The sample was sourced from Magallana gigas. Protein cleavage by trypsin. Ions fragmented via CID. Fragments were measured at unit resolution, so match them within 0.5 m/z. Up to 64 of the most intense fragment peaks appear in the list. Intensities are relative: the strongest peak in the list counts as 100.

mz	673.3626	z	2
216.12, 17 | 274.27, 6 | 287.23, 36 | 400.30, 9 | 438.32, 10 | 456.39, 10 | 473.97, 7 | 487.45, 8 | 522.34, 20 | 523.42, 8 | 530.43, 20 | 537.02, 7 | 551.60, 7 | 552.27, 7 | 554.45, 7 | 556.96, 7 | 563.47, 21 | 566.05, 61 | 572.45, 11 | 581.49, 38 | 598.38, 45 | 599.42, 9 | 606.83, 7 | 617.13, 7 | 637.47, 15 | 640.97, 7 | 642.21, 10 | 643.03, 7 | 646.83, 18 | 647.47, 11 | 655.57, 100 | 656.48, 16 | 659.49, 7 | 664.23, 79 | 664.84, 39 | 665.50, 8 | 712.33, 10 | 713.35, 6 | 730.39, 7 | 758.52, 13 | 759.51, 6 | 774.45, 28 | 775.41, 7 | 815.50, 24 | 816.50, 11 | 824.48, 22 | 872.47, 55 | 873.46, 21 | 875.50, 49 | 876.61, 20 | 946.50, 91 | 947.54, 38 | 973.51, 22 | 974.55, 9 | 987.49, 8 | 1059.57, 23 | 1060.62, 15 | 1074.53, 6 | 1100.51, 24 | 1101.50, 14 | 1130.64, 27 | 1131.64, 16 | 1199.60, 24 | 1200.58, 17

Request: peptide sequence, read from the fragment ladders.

Precursor at m/z 673.3626 and 2+, hence neutral mass 1344.711 Da.

The y-ion series, read from the C-terminus, with a start of 19.018 (water plus a proton):
y ion 522.34: +503.32 = a gap, left open
y ion 637.47: +115.13 = D
y ion 774.45: +136.98 = H
y ion 875.50: +101.05 = T
y ion 946.50: +71.00 = A
y ion 1059.57: +113.07 = L/I
y ion 1130.64: +71.07 = A
Step from the final y ion to the whole peptide (MH+): 215.08 = a gap that may be K/Q + S, or N + T (this step gives no order)

b-ion series, N-terminus onward, starting at 1.007 (a proton):
b2 216.12: +215.11 = a gap that may be K/Q + S, or N + T (this step gives no order)
b3 287.23: +71.11 = A
b4 400.30: +113.07 = L/I
b6 572.45: +172.15 = a gap that may be A + T, or D + G (this step gives no order)
b8 824.48: +252.03 = a gap that may be D + H (this step gives no order)
b9 987.49: +163.01 = Y
b10 1100.51: +113.02 = L/I
b11 1199.60: +99.09 = V
Last b -> MH+ - H2O (whole peptide): 128.11 = K/Q

These singly charged ions give only part of the sequence: [215.11 Da]ALATHDYLV(K/Q). I and L are not distinguished.

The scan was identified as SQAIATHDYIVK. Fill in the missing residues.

215.11 = SQ (calculated 215.091)
Total: 1344.704 Da calculated, 1344.711 Da from the precursor.

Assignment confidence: 0.90
Matched peaks: 216.12 -> b2 | 287.23 -> b3 | 400.30 -> b4 | 438.32 -> y7^2 | 473.97 -> y8^2 | 522.34 -> y4 | 523.42 -> y4+i | 530.43 -> y9^2 | 554.45 -> b6-18 | 556.96 -> y10-18^2 | 566.05 -> y10^2 | 572.45 -> b6 | 637.47 -> y5 | 664.23 -> p-18^2 | 774.45 -> y6 | 775.41 -> y6+i | 824.48 -> b8 | 875.50 -> y7 | 876.61 -> y7+i | 946.50 -> y8 | 947.54 -> y8+i | 987.49 -> b9 | 1059.57 -> y9 | 1060.62 -> y9+i | 1100.51 -> b10 | 1101.50 -> b10+i | 1130.64 -> y10 | 1131.64 -> y10+i | 1199.60 -> b11 | 1200.58 -> b11+i